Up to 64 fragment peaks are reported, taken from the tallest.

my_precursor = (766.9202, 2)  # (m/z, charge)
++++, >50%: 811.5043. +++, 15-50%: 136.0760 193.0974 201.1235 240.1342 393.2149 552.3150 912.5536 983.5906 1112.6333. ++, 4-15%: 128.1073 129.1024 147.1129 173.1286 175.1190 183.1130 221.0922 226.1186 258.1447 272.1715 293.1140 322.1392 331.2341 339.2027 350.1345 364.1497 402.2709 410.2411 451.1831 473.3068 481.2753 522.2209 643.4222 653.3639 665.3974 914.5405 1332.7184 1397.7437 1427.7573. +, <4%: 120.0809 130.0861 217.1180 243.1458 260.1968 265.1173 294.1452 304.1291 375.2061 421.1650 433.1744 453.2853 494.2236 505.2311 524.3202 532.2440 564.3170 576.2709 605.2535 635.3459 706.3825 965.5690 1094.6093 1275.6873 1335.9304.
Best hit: VTGYEATPAGLAAALK
Assignment confidence: 99%
Modifications: none | Elemental formula: C69H113N17O22 | Error: +0.8 ppm | Cleavages seen: 11 of 15 | Protein match: Malate dehydrogenase (BJF96_g5591, A0A2J8CJ05) | Measured neutral mass: 1531.826 Da | Residues the ladder does not order: V1-T2, P8-L11
Peak labels:
y1-H2O 129.1024
y1-NH3 130.0861
imm Y 136.0760
y1 147.1129
a2 173.1286
b2-H2O 183.1130
internal-GY-CO 193.0974
b2 201.1235
internal-GY 221.0922
internal-PAG 226.1186
b3-H2O 240.1342
b3 258.1447
y2 260.1968
internal-YE-CO 265.1173
internal-YE 293.1140
internal-TGY-H2O 304.1291
internal-TGY 322.1392
y3 331.2341
internal-PAGL 339.2027
internal-GYE 350.1345
internal-YEA 364.1497
y4 402.2709
internal-PAGLA 410.2411
internal-TGYE 451.1831
y5 473.3068
internal-PAGLAA 481.2753
b5-H2O 532.2440
y9 811.5043
y10 912.5536
y11 983.5906
y12 1112.6333
y13 1275.6873
y14 1332.7184

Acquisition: The sample under study is from Verticillium dahliae JR2. Sample details: strain: JR2; material: mycelium; medium: potato dextrose medium; time: 72 h growth; extract: GFP-Trap affinity pull-down. Protease for the digest: trypsin. The instrument used was Q Exactive HF. Peaks come from MaxQuant's processed lists, in which most multiply charged fragments are given as 1+.